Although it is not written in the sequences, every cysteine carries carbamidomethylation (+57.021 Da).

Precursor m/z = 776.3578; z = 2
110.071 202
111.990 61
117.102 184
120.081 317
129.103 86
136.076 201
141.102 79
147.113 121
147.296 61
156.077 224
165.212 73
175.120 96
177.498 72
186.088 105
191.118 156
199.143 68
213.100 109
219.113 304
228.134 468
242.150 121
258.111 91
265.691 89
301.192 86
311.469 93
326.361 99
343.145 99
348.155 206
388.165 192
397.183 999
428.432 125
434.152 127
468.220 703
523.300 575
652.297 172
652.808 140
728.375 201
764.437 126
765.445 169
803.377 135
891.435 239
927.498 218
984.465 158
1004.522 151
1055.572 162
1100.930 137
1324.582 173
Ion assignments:
156.077: y1 +H
213.100: y2 +G
397.183: y4 +PS
468.220: y5 +A
728.375: y7 +FI
891.435: y8 +Y
1004.522: y9 +L
1324.582: y11 +CC
228.134: b2 +VQ
388.165: b3 +C
434.152: internal CCL
110.071: imm H
120.081: imm F
136.076: imm Y
Proposed peptides:
  VQCCLYFIAPSGH: 0.99
PTMs: only the fixed ones
Molecular formula: C69H102N18O19S2
From protein: Septin-7 (Septin7, O55131)
Position in protein: 157-169
Species: Mus musculus
Neutral mass: 1550.701 Da

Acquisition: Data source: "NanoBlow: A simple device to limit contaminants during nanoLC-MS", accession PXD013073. The sample under study is from Mus musculus. The sample: material: brain tryptic digest; dose: 100 ng peptide injected. Digestion: trypsin. Setup: Q Exactive, HCD.